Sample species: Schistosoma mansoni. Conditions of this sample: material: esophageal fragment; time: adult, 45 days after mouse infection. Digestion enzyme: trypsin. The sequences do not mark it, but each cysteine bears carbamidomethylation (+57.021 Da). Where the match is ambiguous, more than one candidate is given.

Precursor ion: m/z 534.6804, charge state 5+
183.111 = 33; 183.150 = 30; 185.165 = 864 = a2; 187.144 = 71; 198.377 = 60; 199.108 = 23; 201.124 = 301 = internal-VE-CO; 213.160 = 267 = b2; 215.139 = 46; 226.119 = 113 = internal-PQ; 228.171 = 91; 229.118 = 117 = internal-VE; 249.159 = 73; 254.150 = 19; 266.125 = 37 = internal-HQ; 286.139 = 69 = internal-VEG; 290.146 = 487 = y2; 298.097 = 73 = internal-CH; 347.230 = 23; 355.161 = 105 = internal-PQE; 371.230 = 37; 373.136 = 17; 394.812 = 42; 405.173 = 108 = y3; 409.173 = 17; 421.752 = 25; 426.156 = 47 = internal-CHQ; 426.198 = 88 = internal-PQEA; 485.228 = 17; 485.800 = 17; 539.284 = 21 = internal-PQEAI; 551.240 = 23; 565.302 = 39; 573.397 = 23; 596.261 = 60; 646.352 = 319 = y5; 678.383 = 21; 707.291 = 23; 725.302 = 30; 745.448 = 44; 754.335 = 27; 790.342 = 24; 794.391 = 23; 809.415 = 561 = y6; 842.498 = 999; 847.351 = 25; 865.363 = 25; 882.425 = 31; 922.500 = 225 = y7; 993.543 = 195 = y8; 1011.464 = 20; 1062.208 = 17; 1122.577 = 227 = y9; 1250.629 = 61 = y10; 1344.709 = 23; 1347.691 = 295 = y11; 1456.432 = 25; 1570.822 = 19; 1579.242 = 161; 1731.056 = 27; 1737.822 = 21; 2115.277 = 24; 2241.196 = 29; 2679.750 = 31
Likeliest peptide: VIVEGICHQGTKPQEAIYIKDDR
Probability: 0.90
PTMs: only the fixed ones
Calculated monoisotopic mass: 2668.3643 Da
Precursor error: +0.5 ppm
Intensity explained: 65%
Protein: Coronin (A0A3Q0KCF9)
Location: 204-226
Species: Schistosoma mansoni
Neutral mass: 2668.366 Da
Further peaks fit a co-eluting peptide: VKPGDIISIK (2+), giving 228.171 -> b2, 347.230 -> y3, 573.397 -> y5, 745.448 -> y7, 842.498 -> y8